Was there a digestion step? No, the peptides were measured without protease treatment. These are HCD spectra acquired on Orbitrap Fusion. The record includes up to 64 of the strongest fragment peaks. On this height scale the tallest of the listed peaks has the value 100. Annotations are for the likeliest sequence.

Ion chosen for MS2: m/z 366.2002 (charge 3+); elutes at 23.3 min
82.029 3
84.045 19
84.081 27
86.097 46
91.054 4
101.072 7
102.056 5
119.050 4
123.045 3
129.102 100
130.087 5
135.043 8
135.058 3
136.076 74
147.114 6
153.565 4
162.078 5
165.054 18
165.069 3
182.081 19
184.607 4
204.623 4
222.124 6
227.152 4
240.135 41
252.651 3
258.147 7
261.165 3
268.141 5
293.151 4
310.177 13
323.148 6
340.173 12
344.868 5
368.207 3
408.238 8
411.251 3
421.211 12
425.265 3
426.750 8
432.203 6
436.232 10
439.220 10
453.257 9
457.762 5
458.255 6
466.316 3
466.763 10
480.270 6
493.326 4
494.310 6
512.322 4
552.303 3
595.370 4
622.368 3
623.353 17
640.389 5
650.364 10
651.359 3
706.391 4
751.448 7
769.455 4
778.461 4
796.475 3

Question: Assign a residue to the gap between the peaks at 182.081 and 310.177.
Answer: Taking the difference yields 128.096, in agreement with lysine (K), residue mass 128.095.

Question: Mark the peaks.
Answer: y1 (182.081) | y2 (310.177) | y3 (439.220) | y4 (552.303) | y6++ (411.251) | b3 (432.203) | b7++ (458.255) | y2-NH3 (293.151) | y3-H2O (421.211) | y4-NH3++ (268.141) | y7-NH3++ (466.763) | b3-CH4SO (368.207) | prec-CH4SO+++ (344.868) | int(RLIE) (512.322) | imm. E-H2O (84.045) | imm. K-NH3 (84.081) | imm. L/I (86.097) | imm. Q (101.072) | imm. E (102.056) | imm. Y (136.076)

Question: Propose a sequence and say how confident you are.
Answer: M[Oxidation]QRLIEKY [0.99]

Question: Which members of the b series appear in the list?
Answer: b3 and b7.

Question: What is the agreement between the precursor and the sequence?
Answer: The error is +3.7 ppm, given a calculated m/z of 366.1988.